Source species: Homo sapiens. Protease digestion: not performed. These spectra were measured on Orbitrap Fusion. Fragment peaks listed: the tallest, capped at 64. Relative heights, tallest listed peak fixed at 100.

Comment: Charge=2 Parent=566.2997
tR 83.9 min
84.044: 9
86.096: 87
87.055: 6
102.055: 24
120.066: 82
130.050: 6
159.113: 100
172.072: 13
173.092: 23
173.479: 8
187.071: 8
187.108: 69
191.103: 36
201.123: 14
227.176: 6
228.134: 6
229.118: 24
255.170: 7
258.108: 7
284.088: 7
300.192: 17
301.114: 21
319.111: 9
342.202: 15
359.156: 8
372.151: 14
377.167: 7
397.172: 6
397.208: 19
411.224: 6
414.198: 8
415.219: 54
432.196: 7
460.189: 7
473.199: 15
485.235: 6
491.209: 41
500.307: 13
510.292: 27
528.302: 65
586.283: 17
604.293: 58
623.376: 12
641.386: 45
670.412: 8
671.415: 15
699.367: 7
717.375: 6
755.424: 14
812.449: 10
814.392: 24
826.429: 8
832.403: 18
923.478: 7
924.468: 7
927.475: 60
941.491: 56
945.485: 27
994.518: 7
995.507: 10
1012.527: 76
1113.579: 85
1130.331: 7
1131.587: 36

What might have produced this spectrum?
  SVIDIINGEAT, 0.99

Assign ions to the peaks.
{"y1+": 120.066, "y2+": 191.103, "y4+": 377.167, "y5+": 491.209, "y6+": 604.293, "y7+": 717.375, "y8+": 832.403, "y9+": 945.485, "b2+": 187.108, "b3+": 300.192, "b4+": 415.219, "b5+": 528.302, "b6+": 641.386, "b7+": 755.424, "b8+": 812.449, "b9+": 941.491, "b10+": 1012.527, "y1-H2O+": 102.055, "y2-H2O+": 173.092, "y4-H2O+": 359.156, "y5-H2O+": 473.199, "y6-H2O+": 586.283, "y7-H2O+": 699.367, "y8-H2O+": 814.392, "y9-H2O+": 927.475, "b4-H2O+": 397.208, "b5-H2O+": 510.292, "b6-H2O+": 623.376, "b9-H2O+": 923.478, "b9-NH3+": 924.468, "b10-H2O+": 994.518, "b10-NH3+": 995.507, "a2+": 159.113, "a5+": 500.307, "precursor+": 1131.587, "int NG": 172.072, "int GE": 187.071, "int ID-CO": 201.123, "int II": 227.176, "int IN": 228.134, "int ID": 229.118, "int GEA": 258.108, "int NGE": 301.114, "int IDI": 342.202, "int NGEA": 372.151, "int INGE": 414.198, "imm. E-H2O": 84.044, "imm. L/I": 86.096, "imm. N": 87.055}